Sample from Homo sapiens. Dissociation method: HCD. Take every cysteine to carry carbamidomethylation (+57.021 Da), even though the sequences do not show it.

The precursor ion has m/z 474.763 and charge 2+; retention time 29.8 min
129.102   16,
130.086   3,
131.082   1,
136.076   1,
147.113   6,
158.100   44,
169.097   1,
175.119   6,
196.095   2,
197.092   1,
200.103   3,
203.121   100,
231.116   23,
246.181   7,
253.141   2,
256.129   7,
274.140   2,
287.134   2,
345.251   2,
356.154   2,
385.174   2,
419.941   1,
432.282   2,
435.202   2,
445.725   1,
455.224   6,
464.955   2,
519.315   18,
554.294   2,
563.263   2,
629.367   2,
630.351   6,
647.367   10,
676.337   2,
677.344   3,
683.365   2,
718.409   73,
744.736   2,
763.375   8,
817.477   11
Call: MVAQSSVVK
Estimated probability: 0.99
Cleavages seen: 8 of 8 | Source protein: Radial spoke head protein 9 homolog (RSPH9, Q9H1X1) | Precursor neutral mass: 947.511 Da | Residues whose order the peaks leave open: none
Labelled peaks: 129.10 (y1-H2O), 130.09 (y1-NH3), 147.11 (y1), 200.10 (int. AQ), 203.12 (a2), 231.12 (b2), 246.18 (y2), 256.13 (int. SSV-H2O), 274.14 (int. SSV), 287.13 (int. AQS), 345.25 (y3), 432.28 (y4), 519.32 (y5), 629.37 (y6-H2O), 630.35 (y6-NH3), 647.37 (y6), 718.41 (y7), 817.48 (y8)